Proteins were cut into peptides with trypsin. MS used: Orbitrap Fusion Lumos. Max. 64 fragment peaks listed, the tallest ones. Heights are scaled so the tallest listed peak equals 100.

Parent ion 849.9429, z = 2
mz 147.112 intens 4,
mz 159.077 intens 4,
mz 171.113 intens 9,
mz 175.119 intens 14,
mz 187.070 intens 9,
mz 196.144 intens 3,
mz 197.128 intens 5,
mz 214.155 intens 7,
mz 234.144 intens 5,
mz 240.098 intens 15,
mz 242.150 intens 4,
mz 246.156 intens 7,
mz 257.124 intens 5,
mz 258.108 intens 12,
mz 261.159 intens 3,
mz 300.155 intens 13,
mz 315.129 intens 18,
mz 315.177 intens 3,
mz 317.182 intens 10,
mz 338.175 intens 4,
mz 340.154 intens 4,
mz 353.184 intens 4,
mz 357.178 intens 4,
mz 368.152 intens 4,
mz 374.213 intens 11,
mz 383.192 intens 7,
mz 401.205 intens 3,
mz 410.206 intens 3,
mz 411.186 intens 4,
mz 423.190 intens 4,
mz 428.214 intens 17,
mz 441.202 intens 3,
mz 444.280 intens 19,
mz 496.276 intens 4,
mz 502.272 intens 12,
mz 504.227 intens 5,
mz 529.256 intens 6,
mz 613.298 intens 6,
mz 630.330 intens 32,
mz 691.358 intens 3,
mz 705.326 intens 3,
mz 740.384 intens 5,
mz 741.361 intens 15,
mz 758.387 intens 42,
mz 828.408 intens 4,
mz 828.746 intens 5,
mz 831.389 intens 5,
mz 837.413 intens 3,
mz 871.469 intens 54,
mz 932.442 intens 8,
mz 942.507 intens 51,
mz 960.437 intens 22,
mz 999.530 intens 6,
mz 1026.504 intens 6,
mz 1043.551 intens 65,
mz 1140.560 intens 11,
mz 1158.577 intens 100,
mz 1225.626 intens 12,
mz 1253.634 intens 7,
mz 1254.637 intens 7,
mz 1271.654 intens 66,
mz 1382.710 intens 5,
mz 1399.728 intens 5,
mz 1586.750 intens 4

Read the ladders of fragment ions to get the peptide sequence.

A neutral mass of 1697.871 Da follows from the precursor at m/z 849.9429 with charge 2+.

y series | from C-terminus | start H2O + H+ (19.018):
y1 175.119: +156.101 = R
y2 246.156: +71.037 = A
y3 374.213: +128.057 = Q
y4 502.272: +128.059 = Q
y5 630.330: +128.058 = Q
y6 758.387: +128.057 = Q
y7 871.469: +113.082 = L/I
y8 942.507: +71.038 = A
y9 1043.551: +101.044 = T
y10 1158.577: +115.026 = D
y11 1271.654: +113.077 = L/I
y12 1399.728: +128.074 = Q
Taking the last y ion from MH+ leaves 299.15 = a gap that may be L/I + W (this step gives no order)

Starting from a proton (1.007), the b series reads from the N-terminus:
b2 171.113: +170.106 = a gap that may be A + V, or G + L/I (this step gives no order)
b3 300.155: +129.042 = E
b4 428.214: +128.059 = Q
b ion 828.408: +400.194 = an unread stretch

These steps get as far as <gap 170.106>EQLDTALQQQQAR, leaving the gaps open. L is written for L/I.

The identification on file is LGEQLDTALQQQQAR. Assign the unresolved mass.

170.106 Da is LG, whose residues add up to 170.106.
The whole peptide comes to 1697.870 Da, against 1697.871 measured.

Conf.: confident, 99%
Assigned peaks:
GE-CO internal 159.08
b2 171.11
y1 175.12
GE internal 187.07
QL-CO internal 214.16
EQ-H2O internal 240.10
QL internal 242.15
y2 246.16
QQ internal 257.12
EQ internal 258.11
b3 300.16
GEQ internal 315.13
QLD internal 357.18
y3 374.21
LDTA internal 401.21
b4-H2O 410.21
b4-NH3 411.19
b4 428.21
y4 502.27
y5-NH3 613.30
y5 630.33
y12-H2O^2 691.36
y6-NH3 741.36
y6 758.39
b8 828.41
y7 871.47
y8 942.51
y9 1043.55
y10-H2O 1140.56
y10 1158.58
y11-NH3 1254.64
y11 1271.65
y12-NH3 1382.71
y12 1399.73